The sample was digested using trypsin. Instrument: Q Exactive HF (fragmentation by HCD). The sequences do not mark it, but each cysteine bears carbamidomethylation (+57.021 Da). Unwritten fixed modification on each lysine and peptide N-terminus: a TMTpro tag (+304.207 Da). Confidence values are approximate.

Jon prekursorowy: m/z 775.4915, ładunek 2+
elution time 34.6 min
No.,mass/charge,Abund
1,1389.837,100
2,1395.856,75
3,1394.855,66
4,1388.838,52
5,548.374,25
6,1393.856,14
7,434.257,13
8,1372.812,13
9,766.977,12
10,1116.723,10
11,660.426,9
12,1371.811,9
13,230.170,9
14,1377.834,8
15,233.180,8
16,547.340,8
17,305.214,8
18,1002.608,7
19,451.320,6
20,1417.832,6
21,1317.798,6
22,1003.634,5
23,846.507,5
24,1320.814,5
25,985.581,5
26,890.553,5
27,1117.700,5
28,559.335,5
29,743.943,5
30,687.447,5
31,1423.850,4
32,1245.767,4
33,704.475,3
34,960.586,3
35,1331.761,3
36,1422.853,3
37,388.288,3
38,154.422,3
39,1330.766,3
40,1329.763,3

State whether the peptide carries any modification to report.
The answer is no.

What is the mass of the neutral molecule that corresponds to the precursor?
In daltons, 1548.968, from (m/z − 1.00728) × 2.

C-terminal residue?
K, lysine.

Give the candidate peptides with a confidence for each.
EILWRPK
Assignment confidence: 0.99

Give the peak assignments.
305.214 [cleaved tag]; 434.257 [b(1)]; 451.320 [y(1)]; 547.340 [b(2)]; 548.374 [y(2)]; 660.426 [b(3)]; 687.447 [y(3)-NH3]; 704.475 [y(3)]; 766.977 [precursor-NH3²⁺]; 846.507 [b(4)]; 890.553 [y(4)]; 985.581 [b(5)-NH3]; 1002.608 [b(5)]; 1003.634 [y(5)]; 1116.723 [y(6)]

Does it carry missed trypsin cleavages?
No, none.